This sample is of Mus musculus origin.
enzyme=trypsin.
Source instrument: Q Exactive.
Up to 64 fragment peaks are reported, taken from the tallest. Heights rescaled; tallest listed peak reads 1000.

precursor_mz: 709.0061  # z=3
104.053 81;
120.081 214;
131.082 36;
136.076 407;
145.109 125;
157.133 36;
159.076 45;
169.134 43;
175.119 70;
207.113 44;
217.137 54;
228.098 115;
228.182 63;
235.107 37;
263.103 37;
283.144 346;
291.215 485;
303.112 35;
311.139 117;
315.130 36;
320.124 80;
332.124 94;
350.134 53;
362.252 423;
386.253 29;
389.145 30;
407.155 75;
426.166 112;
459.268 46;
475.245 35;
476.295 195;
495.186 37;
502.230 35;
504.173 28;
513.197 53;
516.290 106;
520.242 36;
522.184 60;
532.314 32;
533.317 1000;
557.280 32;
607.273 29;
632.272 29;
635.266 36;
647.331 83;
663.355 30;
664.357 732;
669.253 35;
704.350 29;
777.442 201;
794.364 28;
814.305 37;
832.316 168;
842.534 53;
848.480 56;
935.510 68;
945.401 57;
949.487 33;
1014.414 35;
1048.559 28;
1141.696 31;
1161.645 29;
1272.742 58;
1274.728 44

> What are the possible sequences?
1) YFDSFGDLSSASAIMGNAK[+144.1021]	99%

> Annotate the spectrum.
533.317 = y4, 664.357 = y5, 291.215 = y1, 362.252 = y2, 136.076 = immonium Y, 283.144 = a2, 120.081 = immonium F, 777.442 = y6, 476.295 = y3, 832.316 = b7, 145.109 = whole tag, 311.139 = b2, 426.166 = b3, 516.290 = y4-NH3, 332.124 = int. FDS-H2O, 647.331 = y5-NH3, 104.053 = immonium M, 320.124 = int. FGD, 407.155 = int. DSFG, 935.510 = y8, 945.401 = b8, 848.480 = y7, 350.134 = int. FDS, 513.197 = b4, 459.268 = y3-NH3, 159.076 = int. SA, 207.113 = int. SF-CO, 814.305 = b7-H2O, 495.186 = b4-H2O, 263.103 = int. FD, 235.107 = int. SF, 131.082 = int. SA-CO, 303.112 = int. MGN, 1014.414 = b9-H2O

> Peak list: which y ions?
y1, y2, y3, y4, y5, y6, y7 and y8.

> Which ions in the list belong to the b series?
b2, b3, b4, b7 and b8.

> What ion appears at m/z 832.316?
m/z 832.316 is identified as b7, representing the first 7 residues (YFDSFGD), charge 1+.

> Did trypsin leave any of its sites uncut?
There are none.